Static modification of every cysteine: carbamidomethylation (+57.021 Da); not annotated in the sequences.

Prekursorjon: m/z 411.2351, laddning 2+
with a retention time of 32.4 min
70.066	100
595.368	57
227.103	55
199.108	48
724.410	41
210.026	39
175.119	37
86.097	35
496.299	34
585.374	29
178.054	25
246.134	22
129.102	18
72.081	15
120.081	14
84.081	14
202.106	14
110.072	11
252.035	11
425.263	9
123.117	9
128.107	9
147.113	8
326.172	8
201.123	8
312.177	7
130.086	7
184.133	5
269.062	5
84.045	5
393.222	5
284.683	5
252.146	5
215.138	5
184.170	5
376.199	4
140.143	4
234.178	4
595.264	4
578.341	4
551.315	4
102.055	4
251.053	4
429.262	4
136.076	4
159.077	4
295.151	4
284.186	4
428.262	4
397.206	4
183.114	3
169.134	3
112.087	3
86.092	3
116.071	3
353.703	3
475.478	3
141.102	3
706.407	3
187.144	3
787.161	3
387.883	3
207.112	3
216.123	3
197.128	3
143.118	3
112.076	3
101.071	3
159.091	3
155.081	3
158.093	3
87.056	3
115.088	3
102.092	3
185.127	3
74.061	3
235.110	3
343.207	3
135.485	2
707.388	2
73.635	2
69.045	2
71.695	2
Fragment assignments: imm. P (70.066), y5 (595.368), b2 (227.103), a2 (199.108), y6 (724.410), y1 (175.119), imm. L/I (86.097), y4 (496.299), imm. V (72.081), imm. H (110.072), y3 (425.263), b3 (326.172), y2 (312.177), imm. E-H2O (84.045), y5-NH3 (578.341), imm. E (102.055), y2-NH3 (295.151), b4 (397.206), imm. R-NH3 (112.087), y6-H2O++ (353.703), y1-NH3 (158.093), int. AI (185.127), y6-NH3 (707.388)
Possible peptides:
1. PEVAIHR: 0.99
Modifications: none
Molecular formula: C36H60N12O10
Calculated monoisotopic mass: 820.4555 Da
Intensity explained: 56%
Precursor neutral mass: 820.456 Da
Peptide ends: one end was not made by the enzyme

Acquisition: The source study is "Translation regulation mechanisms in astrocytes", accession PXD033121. The sample originates from Mus musculus. Proteins were cut into peptides with trypsin. Instrument: Q Exactive HF (fragmentation by HCD).